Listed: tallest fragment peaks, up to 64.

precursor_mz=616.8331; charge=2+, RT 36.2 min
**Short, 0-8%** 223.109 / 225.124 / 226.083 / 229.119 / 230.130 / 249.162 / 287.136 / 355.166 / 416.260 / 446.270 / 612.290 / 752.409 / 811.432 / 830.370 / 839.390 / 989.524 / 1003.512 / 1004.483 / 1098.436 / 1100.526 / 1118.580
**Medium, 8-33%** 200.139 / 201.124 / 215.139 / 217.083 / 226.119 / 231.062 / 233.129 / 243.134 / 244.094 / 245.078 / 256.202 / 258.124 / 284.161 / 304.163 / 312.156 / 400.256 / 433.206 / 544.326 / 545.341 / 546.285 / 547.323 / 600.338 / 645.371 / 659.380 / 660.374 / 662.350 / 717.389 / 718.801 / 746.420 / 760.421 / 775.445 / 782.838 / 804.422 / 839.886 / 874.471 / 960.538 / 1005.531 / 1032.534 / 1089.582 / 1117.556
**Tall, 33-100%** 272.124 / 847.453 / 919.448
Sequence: SLLDSGDVTIGR
Reliability: probable
Competing matches: none close
PTMs: none; Formula: C51H89N15O20; Calculated monoisotopic mass: 1231.6408 Da; Mass error: +8.8 ppm; Bonds covered: 7 of 11; Protein match: Serine protease inhibitor 77Ba-like (LOC113513298, A0A6J1WNA8); Location: 104-115; Order taken from the database: S1-L2, T9-R12
Peak labels: [(201.12, "b2"), (446.27, "y4"), (545.34, "y5"), (660.37, "y6"), (717.39, "y7"), (804.42, "y8"), (919.45, "y9"), (1032.53, "y10")]
Probably co-isolated: AAEISTILEER (2+), giving b3 272.12, y2 304.16, y3 433.21, y4 546.29, y6 760.42, y7 847.45, y8 960.54, y9 1089.58

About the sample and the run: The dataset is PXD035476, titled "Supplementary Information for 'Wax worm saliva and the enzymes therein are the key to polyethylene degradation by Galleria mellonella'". The material is from Galleria mellonella. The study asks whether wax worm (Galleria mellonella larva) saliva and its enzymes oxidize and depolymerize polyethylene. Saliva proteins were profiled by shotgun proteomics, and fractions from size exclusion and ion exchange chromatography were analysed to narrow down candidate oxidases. Saliva diluted in Tris-Cl/NaCl/DTT/glycerol buffer; tryptic peptides separated on Easy-nLC 1000 with PepMap C18 (15 cm), 60 min gradient; Q Exactive HF, data-dependent top-15 HCD, positive mode; Sequest/Proteome Discoverer search. Experimental condition: material: saliva; time: larva; medium: beeswax. Proteins were cut into peptides with trypsin. Source instrument: Q Exactive HF.